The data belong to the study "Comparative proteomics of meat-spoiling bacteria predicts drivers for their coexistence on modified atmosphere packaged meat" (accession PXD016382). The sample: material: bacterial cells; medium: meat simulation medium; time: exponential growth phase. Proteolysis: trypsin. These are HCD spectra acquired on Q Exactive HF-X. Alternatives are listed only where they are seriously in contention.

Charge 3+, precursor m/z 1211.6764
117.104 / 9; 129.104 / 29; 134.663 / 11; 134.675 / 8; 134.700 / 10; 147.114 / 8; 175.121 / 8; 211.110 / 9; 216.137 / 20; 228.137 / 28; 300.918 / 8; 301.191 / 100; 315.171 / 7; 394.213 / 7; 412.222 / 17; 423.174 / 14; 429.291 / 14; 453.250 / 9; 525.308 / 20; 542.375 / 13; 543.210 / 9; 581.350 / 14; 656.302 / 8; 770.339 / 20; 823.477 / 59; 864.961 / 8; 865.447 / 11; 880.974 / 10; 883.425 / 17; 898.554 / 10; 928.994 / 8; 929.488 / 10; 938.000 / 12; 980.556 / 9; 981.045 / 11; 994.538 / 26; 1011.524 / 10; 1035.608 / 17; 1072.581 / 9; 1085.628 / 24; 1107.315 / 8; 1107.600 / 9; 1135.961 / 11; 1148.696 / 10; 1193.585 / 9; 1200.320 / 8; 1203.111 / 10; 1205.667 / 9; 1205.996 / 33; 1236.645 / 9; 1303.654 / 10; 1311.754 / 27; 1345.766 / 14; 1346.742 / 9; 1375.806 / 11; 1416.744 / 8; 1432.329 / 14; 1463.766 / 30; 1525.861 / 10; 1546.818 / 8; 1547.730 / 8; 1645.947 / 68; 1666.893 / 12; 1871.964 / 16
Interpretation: VQSGPDADIKPGNALPLSNIPEGTLIHNIELKPGK (90%)
Modified residues: none; Molecular formula: C161H266N44O51; Theoretical neutral mass: 3631.9574 Da; Mass error: +13.8 ppm; Share of listed intensity explained: 70%; Bond coverage: 17 of 34; From protein: Large ribosomal subunit protein uL2 (rplB, A0AB35G078); Position in protein: 116-150; Observed mass: 3632.007 Da; Residues whose order the peaks leave open: V1-Q2, G4-D8, P11-L15, P16-L17, P21-L25, N28-E30, P33-G34
Peak identities:
147.114  y1
301.191  y3
429.291  y4
542.375  y5
898.554  y8
1035.608  y9
1148.696  y10
1645.947  y15
823.477  y15^2+
980.556  y18^2+
1085.628  y20^2+
1311.754  y25^2+
1375.806  y26^2+
1432.329  y27^2+
1135.961  y33^3+
228.137  b2
315.171  b3
770.339  b8
883.425  b9
1011.524  b10
1463.766  b15
880.974  b18^2+
938.000  b19^2+
994.538  b20^2+
129.104  y1-H2O
211.110  b2-NH3
928.994  b19-H2O^2+
929.488  b19-NH3^2+
1416.744  b28-NH3^2+
1205.667  parent-H2O^3+
1205.996  parent-NH3^3+
412.222  internal PLSN
453.250  internal PGNAL
525.308  internal PLSNI